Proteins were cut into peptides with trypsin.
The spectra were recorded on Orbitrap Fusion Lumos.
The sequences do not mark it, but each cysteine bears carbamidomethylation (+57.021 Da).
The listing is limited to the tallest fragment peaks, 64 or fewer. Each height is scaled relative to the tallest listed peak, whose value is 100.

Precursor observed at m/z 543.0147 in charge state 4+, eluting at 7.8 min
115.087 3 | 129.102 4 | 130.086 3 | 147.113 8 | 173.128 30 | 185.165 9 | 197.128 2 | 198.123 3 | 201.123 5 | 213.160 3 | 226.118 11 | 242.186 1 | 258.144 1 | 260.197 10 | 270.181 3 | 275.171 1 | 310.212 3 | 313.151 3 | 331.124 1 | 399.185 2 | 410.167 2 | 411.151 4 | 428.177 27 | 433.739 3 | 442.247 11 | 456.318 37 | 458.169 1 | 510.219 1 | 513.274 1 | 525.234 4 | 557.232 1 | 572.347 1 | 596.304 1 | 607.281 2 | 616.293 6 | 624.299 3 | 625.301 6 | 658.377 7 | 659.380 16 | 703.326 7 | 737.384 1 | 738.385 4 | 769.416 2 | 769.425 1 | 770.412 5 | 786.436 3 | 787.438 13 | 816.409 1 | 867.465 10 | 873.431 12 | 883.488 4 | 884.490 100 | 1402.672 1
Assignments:
1402.67	y11
458.17	b4
557.23	b5
770.41	y6-18
Assignment: CPEAVIPYANHELKEENR
Match confidence: possible, 60%
Lower-ranked matches: none close
Neutral mass: 2168.030 Da
Likely also present: VLGISPDEQK [z=2] - y1 147.11, b2 213.16, b3 270.18, y2 275.17, y5 616.29, y6 703.33, y7 816.41, y8 873.43